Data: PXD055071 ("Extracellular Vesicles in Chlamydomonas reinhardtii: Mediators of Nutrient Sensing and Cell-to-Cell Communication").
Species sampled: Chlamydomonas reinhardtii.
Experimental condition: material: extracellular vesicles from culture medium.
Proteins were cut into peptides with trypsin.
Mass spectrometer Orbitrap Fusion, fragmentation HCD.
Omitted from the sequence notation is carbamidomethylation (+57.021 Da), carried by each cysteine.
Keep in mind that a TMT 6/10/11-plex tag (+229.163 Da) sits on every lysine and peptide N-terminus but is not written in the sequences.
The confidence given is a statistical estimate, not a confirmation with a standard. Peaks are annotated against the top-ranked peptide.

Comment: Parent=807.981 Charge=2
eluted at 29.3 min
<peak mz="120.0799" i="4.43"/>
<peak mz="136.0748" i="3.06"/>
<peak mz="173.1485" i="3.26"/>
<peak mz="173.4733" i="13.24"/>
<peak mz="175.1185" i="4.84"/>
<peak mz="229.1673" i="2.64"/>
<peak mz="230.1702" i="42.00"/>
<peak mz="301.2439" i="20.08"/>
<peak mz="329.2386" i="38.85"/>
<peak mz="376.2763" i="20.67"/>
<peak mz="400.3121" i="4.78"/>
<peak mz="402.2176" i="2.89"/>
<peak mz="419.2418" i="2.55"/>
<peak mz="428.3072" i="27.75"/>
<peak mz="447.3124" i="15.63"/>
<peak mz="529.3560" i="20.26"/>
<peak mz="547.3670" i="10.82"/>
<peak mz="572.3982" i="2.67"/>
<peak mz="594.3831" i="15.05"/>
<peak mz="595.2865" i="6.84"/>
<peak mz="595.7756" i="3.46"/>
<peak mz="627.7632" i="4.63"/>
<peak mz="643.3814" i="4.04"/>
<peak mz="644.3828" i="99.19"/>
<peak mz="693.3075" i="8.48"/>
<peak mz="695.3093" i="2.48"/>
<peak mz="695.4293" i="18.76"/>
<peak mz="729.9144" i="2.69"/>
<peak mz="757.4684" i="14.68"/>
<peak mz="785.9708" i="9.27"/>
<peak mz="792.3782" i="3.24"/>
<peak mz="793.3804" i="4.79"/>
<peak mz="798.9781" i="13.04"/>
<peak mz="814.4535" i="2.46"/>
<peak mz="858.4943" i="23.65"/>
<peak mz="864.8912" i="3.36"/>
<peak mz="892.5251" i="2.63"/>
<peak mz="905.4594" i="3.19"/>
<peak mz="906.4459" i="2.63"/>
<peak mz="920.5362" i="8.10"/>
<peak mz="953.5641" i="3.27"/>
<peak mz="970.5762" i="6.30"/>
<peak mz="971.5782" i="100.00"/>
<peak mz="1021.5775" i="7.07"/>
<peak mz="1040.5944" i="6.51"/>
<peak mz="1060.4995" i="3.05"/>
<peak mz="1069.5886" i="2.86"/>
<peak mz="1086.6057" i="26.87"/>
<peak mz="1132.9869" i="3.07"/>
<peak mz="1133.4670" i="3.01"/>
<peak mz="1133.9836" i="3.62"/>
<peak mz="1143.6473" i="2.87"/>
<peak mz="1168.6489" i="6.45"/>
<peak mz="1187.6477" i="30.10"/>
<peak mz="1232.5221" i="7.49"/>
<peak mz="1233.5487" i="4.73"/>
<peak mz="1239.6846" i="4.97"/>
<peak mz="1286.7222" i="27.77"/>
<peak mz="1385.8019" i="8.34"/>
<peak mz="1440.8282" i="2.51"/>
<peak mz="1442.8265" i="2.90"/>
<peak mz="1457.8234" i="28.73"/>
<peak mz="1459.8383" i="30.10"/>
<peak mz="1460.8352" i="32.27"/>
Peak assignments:
120.0799  imm F
136.0748  imm Y
230.1702  whole tag
301.2439  a1
329.2386  b1
376.2763  y1
400.3121  a2
428.3072  b2
447.3124  y2
529.3560  b3
594.3831  y3
644.3828  b4
695.4293  y4
757.4684  b5
798.9781  prec-H2O^2
858.4943  y5
920.5362  b6
953.5641  y6-H2O
971.5782  y6
1021.5775  b7
1069.5886  y7-NH3
1086.6057  y7
1168.6489  b8
1187.6477  y8
1239.6846  b9
1286.7222  y9
Assignment: VVTN[+0.9840]LYTFAK (prob. 0.99)
Formula: C71[13C]8H125N13[15N]2O20 | Intensity explained: 70% | Bond coverage: 9 of 9 | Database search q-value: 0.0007 | Precursor neutral mass: 1613.947 Da